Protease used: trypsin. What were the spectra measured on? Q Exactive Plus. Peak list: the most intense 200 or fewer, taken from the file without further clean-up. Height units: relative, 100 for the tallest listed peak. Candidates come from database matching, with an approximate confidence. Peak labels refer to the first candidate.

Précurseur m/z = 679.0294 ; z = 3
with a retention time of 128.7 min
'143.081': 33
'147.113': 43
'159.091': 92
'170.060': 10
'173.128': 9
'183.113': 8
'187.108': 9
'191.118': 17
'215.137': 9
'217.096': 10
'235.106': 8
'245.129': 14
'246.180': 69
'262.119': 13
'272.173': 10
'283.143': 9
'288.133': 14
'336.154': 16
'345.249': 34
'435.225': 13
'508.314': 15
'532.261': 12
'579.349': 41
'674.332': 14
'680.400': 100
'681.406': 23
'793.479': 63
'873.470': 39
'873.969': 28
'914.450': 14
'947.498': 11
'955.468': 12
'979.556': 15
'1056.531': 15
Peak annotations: 147.113 = y1, 246.180 = y2, 345.249 = y3, 173.128 = y3^2, 508.314 = y4, 579.349 = y5, 793.479 = y7, 979.556 = y8, 873.470 = y15^2, 143.081 = b2, 674.332 = b6, 955.468 = b9, 1056.531 = b10, 215.137 = int LT, 235.106 = int AY, 262.119 = int FN, 288.133 = int TW, 336.154 = int TAY, 435.225 = int TAYV, 532.261 = int FNNR, 159.091 = W immonium, 873.969 = y15^2 13C
Possible peptides: {"AAFNNRPPSTWLTAYVVK": 0.99}
PTMs: none | Theoretical neutral mass: 2034.0687 Da | Error: -1.1 ppm | Observed mass: 2034.066 Da